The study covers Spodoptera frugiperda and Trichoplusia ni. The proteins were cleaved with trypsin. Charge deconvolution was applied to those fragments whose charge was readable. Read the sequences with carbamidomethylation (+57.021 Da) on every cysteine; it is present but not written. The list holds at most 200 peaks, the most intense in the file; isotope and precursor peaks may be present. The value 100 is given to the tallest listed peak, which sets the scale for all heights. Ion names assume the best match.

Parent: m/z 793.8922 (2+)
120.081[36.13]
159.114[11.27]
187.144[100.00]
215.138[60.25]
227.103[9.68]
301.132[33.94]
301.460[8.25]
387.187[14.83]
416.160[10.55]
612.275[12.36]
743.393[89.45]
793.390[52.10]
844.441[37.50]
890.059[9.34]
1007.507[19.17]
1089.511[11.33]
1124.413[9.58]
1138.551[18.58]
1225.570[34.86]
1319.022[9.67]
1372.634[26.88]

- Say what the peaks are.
  - 743.393: y6
- 844.441: y7 +T
- 1007.507: y8 +Y
- 1138.551: y9 +M
- 1225.570: y10 +S
- 1372.634: y11 +F
- 215.138: b2 +TL
- 387.187: y3-NH3
- 187.144: a2
- 227.103: int PE
- 120.081: imm. F

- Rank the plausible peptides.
  #1 TLFSMYTPELQEK: firm, 99%

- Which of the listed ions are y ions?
  y6, y7, y8, y9, y10 and y11.